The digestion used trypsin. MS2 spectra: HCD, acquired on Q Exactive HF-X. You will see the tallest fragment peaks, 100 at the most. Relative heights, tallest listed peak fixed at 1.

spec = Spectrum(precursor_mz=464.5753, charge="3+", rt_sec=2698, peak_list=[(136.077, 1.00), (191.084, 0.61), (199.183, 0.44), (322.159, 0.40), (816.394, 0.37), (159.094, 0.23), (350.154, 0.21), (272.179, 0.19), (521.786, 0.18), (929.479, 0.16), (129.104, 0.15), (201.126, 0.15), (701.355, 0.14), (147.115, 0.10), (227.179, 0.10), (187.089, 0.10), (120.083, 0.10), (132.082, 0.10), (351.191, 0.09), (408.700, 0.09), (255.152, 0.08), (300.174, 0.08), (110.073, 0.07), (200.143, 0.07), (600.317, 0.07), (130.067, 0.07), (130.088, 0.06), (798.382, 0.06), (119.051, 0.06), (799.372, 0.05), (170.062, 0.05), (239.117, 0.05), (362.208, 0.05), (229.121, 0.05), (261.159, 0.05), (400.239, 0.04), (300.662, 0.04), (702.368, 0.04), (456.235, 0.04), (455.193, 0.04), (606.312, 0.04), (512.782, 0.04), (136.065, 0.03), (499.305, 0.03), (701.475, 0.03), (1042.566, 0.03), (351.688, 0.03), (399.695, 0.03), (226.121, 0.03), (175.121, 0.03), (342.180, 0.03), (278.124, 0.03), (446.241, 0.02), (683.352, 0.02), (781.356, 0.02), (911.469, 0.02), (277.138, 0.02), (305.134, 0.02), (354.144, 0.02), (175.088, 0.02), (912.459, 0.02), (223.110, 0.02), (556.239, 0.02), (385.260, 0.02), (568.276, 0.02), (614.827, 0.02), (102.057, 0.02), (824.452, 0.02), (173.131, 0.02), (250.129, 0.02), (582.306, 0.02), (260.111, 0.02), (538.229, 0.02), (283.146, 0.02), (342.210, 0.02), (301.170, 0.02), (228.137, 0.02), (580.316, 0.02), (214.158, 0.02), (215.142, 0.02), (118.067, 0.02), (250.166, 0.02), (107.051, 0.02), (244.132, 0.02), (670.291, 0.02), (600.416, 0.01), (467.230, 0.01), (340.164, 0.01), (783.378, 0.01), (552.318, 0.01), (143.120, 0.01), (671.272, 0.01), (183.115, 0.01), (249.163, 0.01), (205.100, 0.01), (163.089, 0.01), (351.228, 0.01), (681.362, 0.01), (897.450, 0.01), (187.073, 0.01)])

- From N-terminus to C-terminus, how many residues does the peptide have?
  Residues: 11.

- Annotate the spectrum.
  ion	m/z
Y immonium	136.077
int LI-CO	199.183
a(2)	322.159
y(7)	816.394
W immonium	159.094
b(2)	350.154
int WL-CO	272.179
y(9)++	521.786
y(8)	929.479
y(1)-H2O	129.104
int ID-CO	201.126
y(1)	147.115
int LI	227.179
y(6)++	351.191
y(7)++	408.700
int WL	300.174
H immonium	110.073
y(5)	600.317
y(1)-NH3	130.088
y(7)-H2O	798.382
y(7)-NH3	799.372
int TH	239.117
y(3)	362.208
int ID	229.121
y(2)	261.159
y(5)++	300.662
y(8)-H2O++	456.235
int DTHT	455.193
y(10)-NH3++	606.312
y(9)-H2O++	512.782
y(9)	1042.566
y(7)-H2O++	399.695
y(6)-H2O++	342.180
y(6)-H2O	683.352
y(8)-H2O	911.469
int DTH	354.144
y(8)-NH3	912.459
y(10)++	614.827
y(5)-H2O	582.306
y(2)-NH3	244.132
int IDTH	467.230
int THT	340.164

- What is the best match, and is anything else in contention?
  YWLIDTHTTNK, probability 0.99

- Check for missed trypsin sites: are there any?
  The peptide contains none.

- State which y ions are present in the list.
  y1, y2, y3, y5, y6, y7, y8, y9 and y10.

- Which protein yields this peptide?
  1,4-beta-N-acetylmuramidase (KII88_08815, A0AB35G1H0, Leuconostoc gelidum), residues 195 to 205.